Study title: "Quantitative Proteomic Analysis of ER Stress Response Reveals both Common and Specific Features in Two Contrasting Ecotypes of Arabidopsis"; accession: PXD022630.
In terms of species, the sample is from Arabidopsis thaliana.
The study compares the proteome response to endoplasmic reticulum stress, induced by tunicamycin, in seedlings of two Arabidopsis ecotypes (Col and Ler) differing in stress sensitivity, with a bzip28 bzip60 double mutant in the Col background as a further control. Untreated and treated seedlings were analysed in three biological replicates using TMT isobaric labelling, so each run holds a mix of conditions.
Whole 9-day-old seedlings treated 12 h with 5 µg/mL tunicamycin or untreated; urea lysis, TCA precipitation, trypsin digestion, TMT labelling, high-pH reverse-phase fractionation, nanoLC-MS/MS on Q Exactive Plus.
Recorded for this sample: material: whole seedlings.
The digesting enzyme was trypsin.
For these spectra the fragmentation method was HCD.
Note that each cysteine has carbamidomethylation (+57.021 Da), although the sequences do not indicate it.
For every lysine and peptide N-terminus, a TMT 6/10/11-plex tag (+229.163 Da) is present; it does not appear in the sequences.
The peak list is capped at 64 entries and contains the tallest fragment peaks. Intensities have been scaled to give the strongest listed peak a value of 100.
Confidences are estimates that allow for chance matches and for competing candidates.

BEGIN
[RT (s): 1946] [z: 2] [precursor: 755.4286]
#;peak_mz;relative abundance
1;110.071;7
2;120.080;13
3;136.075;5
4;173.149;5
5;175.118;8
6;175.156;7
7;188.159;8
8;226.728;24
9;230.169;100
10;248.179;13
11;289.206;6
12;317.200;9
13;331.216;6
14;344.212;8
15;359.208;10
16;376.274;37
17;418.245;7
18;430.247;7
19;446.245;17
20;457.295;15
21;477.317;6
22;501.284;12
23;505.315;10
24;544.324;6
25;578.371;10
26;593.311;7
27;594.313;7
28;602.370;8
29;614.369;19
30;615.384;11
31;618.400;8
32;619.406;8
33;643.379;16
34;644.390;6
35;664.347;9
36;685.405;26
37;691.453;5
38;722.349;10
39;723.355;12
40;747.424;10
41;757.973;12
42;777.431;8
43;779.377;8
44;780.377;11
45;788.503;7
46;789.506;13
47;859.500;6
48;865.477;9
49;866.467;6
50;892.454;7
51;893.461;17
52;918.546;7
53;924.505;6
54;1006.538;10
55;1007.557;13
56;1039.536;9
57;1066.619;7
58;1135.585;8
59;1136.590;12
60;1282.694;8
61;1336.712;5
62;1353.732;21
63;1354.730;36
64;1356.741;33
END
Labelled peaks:
230.169 → intact tag
376.274 → y1+
446.245 → b2+
120.080 → imm F
505.315 → y2+
722.349 → b4+
317.200 → b1+
618.400 → y3+
779.377 → b5+
418.245 → a2+
788.503 → y5+
593.311 → b3+
892.454 → b6+
289.206 → a1+
ID: SEFEGLLEK
Est. probability: 99%
Calculated mass: 1508.8492 Da; Error: -4.3 ppm; Intensity explained: 31%; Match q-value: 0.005; Stretches of unproven order: none